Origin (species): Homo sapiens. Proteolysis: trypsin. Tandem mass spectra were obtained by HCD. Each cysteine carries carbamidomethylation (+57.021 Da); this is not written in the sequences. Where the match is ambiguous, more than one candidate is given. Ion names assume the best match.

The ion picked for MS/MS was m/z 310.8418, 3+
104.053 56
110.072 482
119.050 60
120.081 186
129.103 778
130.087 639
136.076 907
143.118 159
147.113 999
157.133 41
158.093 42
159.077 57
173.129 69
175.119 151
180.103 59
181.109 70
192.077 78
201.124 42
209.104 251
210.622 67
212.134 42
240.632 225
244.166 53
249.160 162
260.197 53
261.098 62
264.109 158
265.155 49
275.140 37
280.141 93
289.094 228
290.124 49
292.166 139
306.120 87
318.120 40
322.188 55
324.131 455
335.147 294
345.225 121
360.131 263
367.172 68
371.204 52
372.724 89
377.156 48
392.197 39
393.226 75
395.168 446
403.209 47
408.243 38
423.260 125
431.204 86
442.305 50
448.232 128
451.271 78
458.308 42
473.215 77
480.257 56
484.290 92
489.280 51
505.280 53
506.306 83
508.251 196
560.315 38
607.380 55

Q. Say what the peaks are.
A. [(147.113, "y(1)"), (136.076, "imm(Y)"), (129.103, "y(1)-H2O"), (130.087, "y(1)-NH3"), (110.072, "imm(H)"), (324.131, "b(3)"), (395.168, "b(4)"), (209.104, "int AH"), (508.251, "b(5)"), (292.166, "y(2)-H2O"), (423.260, "y(3)"), (280.141, "int AHA"), (372.724, "y(6) 2+"), (306.120, "b(3)-H2O"), (393.226, "int AHAL"), (181.109, "int AH-CO"), (367.172, "a(4)"), (159.077, "a(2)"), (480.257, "a(5)"), (607.380, "y(5)"), (322.188, "int HAL"), (377.156, "b(4)-H2O"), (212.134, "y(3) 2+"), (408.243, "y(7) 2+")]

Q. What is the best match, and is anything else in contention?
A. DAHALIYK, probability 0.99

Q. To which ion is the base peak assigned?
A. m/z 147.113: y(1), the last residue (K), charge 1+.

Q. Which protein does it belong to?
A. Large ribosomal subunit protein mL39 (MRPL39, Q9NYK5), residues 205 to 212.

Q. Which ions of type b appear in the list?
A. b3, b4 and b5.